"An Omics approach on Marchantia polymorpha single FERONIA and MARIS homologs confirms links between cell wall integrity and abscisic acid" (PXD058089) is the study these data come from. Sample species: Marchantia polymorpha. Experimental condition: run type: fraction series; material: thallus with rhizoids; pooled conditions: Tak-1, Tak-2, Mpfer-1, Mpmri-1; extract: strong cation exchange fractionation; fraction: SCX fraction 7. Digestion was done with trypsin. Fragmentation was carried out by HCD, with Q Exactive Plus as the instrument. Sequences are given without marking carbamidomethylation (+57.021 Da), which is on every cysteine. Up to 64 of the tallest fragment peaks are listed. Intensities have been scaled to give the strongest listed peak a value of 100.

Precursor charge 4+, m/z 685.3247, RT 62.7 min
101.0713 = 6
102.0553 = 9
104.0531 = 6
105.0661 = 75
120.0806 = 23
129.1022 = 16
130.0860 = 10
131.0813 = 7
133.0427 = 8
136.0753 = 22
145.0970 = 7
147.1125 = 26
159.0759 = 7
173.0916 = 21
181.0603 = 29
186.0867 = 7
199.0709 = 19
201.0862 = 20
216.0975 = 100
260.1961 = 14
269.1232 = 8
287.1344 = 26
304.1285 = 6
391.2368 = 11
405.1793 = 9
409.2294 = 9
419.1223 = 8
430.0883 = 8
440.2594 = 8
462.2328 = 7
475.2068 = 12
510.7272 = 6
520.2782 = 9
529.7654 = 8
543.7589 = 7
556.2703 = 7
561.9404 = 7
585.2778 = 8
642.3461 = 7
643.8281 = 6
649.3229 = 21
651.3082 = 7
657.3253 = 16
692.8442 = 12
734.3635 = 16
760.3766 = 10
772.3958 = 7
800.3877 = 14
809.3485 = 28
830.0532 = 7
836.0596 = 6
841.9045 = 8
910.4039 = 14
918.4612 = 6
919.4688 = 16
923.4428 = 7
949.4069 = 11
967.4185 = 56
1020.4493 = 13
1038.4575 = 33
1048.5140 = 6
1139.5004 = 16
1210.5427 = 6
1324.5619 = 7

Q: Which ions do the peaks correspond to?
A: 147.1125 (y1) | 260.1961 (y2) | 391.2368 (y3) | 520.2782 (y4) | 649.3229 (y5) | 809.3485 (y6) | 405.1793 (y6^2) | 910.4039 (y7) | 967.4185 (y8) | 1038.4575 (y9) | 1139.5004 (y10) | 1210.5427 (y11) | 216.0975 (b2) | 287.1344 (b3) | 651.3082 (b12^2) | 800.3877 (b15^2) | 129.1022 (y1-H2O) | 130.0860 (y1-NH3) | 949.4069 (y8-H2O) | 475.2068 (y8-H2O^2) | 1020.4493 (y9-H2O) | 510.7272 (y9-H2O^2) | 199.0709 (b2-NH3) | 269.1232 (b3-H2O) | 841.9045 (b16-H2O^2) | 131.0813 (internal TG-CO) | 145.0970 (internal AT-CO) | 159.0759 (internal TG) | 173.0916 (internal AT) | 186.0867 (internal NA) | 201.0862 (internal AE) | 419.1223 (internal CEE) | 462.2328 (internal YLNA) | 101.0713 (imm Q) | 102.0553 (imm E) | 104.0531 (imm M) | 133.0427 (imm C(cam)) | 136.0753 (imm Y)

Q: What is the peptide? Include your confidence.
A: SQAETGEIKGHYLNATAGTCEEMLK - 99%

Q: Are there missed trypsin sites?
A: The count is 1, after K9.

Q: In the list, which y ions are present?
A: y1, y2, y3, y4, y5, y6, y7, y8, y9, y10 and y11.